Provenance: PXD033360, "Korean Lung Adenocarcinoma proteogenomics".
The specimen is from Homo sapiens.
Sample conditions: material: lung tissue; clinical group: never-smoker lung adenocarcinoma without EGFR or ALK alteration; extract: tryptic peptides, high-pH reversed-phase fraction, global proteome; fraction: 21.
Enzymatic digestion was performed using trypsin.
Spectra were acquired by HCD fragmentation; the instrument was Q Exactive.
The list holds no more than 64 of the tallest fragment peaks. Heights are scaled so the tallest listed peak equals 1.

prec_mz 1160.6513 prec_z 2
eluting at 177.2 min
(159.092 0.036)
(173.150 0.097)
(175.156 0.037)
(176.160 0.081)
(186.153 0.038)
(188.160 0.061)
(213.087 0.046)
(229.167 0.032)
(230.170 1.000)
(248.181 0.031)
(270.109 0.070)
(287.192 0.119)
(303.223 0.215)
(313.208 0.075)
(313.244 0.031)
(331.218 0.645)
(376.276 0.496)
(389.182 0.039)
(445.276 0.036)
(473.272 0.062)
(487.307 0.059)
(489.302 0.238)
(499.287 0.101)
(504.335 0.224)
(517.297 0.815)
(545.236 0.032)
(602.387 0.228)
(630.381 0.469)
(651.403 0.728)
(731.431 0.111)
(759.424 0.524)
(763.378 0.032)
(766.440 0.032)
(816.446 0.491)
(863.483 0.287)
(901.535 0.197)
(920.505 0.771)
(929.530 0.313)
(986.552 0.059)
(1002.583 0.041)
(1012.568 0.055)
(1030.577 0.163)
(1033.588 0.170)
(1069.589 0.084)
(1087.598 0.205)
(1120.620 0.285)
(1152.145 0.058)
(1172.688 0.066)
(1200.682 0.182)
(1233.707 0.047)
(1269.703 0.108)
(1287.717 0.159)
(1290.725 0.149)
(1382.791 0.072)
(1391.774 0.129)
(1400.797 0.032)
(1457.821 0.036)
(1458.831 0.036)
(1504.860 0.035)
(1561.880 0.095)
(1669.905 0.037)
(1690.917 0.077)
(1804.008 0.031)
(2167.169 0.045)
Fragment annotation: imm. W 159.092 | internal-PD 213.087 | whole tag 230.170 | internal-GPD 270.109 | a1 303.223 | b1 331.218 | y1 376.276 | y2-NH3 487.307 | a2 489.302 | b2-H2O 499.287 | y2 504.335 | b2 517.297 | a3 602.387 | b3 630.381 | y3 651.403 | a4 731.431 | b4 759.424 | b5 816.446 | y5 863.483 | a6 901.535 | y6 920.505 | b6 929.530 | a7 1002.583 | b7-H2O 1012.568 | b7 1030.577 | y7 1033.588 | b8-H2O 1069.589 | b8 1087.598 | y8 1120.620 | p-NH3++ 1152.145 | a9 1172.688 | b9 1200.682 | y9 1233.707 | b10-H2O 1269.703 | b10 1287.717 | y10 1290.725 | b11-H2O 1382.791 | y11 1391.774 | b11 1400.797 | b12 1457.821 | b12 isotope 1458.831 | y12 1504.860 | y13 1561.880 | b14 1669.905 | y14 1690.917 | y15 1804.008
Best hit: [+229.1629]-TWIEGLTGLSIGPDFQK[+229.1629] [almost certain, 99%]
Elemental formula: C102[13C]8H172N22[15N]2O30
Mass error: +0.0 ppm
Share of listed intensity explained: 92%
Bonds covered: 15 of 16
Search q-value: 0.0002
Source protein: Calponin-2 (CNN2, Q99439)
Neutral mass: 2319.288 Da
Stretches of unproven order: P13-D14